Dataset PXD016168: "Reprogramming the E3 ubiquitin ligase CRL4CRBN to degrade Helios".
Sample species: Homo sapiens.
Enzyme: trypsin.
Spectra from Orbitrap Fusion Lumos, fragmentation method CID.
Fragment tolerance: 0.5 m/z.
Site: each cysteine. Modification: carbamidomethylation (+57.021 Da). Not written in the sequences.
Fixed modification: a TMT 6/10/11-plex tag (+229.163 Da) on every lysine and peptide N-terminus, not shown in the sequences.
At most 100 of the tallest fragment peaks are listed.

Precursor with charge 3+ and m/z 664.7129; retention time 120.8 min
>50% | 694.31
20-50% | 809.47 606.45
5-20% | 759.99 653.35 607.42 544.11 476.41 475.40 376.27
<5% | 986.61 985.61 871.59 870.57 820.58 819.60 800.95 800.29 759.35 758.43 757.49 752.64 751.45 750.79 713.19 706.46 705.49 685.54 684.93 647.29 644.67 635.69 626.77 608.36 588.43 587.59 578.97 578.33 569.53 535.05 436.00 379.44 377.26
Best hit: QLSQALDTSNVMVK - secure, 99%
Molecular formula: C80[13C]8H152N20[15N]2O27S | Error: +2.1 ppm | Bond coverage: 6 of 13 | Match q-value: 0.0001 | Species: Homo sapiens
Fragment ions: 376.27 -> y1; 377.26 -> y1 isotope; 475.40 -> y2; 476.41 -> y2 isotope; 578.33 -> b9-18^2+; 606.45 -> y3; 607.42 -> y3 isotope; 694.31 -> b11^2+; 705.49 -> y4; 706.46 -> y4 isotope; 759.35 -> b12^2+; 870.57 -> b6; 985.61 -> b7